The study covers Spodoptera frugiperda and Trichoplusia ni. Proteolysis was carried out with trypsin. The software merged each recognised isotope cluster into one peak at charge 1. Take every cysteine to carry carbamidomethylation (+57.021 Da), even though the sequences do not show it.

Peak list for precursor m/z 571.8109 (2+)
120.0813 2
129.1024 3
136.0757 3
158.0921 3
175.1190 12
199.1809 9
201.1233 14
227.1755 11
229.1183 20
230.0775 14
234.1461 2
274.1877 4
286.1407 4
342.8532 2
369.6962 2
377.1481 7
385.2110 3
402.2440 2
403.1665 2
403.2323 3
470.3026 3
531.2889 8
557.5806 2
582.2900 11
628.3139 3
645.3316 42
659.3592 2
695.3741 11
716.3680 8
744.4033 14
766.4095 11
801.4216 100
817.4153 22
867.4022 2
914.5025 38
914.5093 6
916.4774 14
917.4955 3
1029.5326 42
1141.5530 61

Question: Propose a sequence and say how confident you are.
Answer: IDIGVNQEVR
Posterior probability: 0.99

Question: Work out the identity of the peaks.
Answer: {"y_7": 801.4216, "y_5": 645.3316, "y_9": 1029.5326, "y_8": 914.5025, "b_2": 229.1183, "y_6": 744.4033, "a_2": 201.1233, "y_1": 175.1190, "y_4": 531.2889, "y_2": 274.1877, "internal DIG": 286.1407, "internal DIGV": 385.2110, "y_1-NH3": 158.0921, "y_3": 403.2323}

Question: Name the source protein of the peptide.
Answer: Ultraviolet-B receptor UVR8 (LOC113493236, A0A7E5VF14, Trichoplusia ni), residues 236 to 245.

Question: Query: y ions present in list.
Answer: y1, y2, y3, y4, y5, y6, y7, y8 and y9.